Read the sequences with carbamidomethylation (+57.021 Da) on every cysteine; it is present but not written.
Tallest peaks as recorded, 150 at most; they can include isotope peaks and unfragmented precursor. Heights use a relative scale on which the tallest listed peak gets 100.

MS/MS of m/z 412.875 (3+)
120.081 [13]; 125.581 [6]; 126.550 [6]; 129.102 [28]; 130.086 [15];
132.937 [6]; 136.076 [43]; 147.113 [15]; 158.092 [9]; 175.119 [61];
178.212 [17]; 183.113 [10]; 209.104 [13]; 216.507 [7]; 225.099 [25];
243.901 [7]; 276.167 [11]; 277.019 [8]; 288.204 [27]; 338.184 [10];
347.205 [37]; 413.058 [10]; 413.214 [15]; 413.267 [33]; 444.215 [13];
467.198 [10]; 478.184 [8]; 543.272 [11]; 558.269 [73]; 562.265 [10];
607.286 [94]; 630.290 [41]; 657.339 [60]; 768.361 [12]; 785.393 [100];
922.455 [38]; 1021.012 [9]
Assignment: LNSHQVGYYR
ID confidence: 99%
Could also be: none
Modifications: none
Explained intensity: 49%
Cleavages seen: 7 of 9
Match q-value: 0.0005
Source protein: Aminopeptidase (LOC113497103, A0A7E5VVH8)
Protein positions: 601-610
Species: Trichoplusia ni
Precursor neutral mass: 1235.603 Da
Stretches of unproven order: N2-S3, G7-Y8
Peak identities: 136.08 -> Y immonium; 158.09 -> y1-17; 175.12 -> y1; 225.10 -> internal-SH; 338.18 -> y2; 467.20 -> internal-NSHQ; 558.27 -> y4; 562.27 -> y9^2+; 657.34 -> y5; 768.36 -> y6-17; 785.39 -> y6; 922.46 -> y7

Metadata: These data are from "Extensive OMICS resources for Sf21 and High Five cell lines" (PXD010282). Species listed for the study: Spodoptera frugiperda and Trichoplusia ni. Sample details: strain: High Five; material: cells; extract: tryptic peptides, high pH reversed-phase prefractionated; method: MaxQuant Andromeda peak list, HCD FTMS. The enzyme used for digestion was trypsin. Processing: isotope clusters collapsed and converted to charge 1; other peaks left as measured.